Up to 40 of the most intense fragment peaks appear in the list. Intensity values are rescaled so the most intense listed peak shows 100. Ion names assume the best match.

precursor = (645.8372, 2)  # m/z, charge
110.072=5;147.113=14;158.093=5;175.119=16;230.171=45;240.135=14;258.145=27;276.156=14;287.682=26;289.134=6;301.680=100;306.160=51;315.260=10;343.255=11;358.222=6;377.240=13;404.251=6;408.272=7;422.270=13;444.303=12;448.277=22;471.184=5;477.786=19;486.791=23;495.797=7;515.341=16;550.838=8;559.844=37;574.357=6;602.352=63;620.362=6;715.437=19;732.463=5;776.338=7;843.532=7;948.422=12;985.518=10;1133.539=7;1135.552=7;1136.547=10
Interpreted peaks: {"y1 +R": 175.119, "y2 +M": 306.160, "y7": 776.338, "y9 +TA": 948.422, "b1 +(+229.16)-I": 343.255, "b2 +T": 444.303, "b3 +A": 515.341, "b8": 985.518, "y1-NH3": 158.093, "y2-NH3": 289.134, "a1": 315.260, "internal PNSGD": 471.184, "tag ion": 230.171}
Best match: (+229.16)-ITAPNSGDMR
Confidence in the match: high
Mods: a TMT 6/10/11-plex tag on the N-terminus | Formula: C50[13C]4H92N15[15N]O18S | Backbone bonds with an ion: 5 of 9 | Stretches of unproven order: P4-D8

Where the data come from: Origin (species): Drosophila melanogaster. Proteolytic enzyme: trypsin. The experiment used HCD for fragmentation.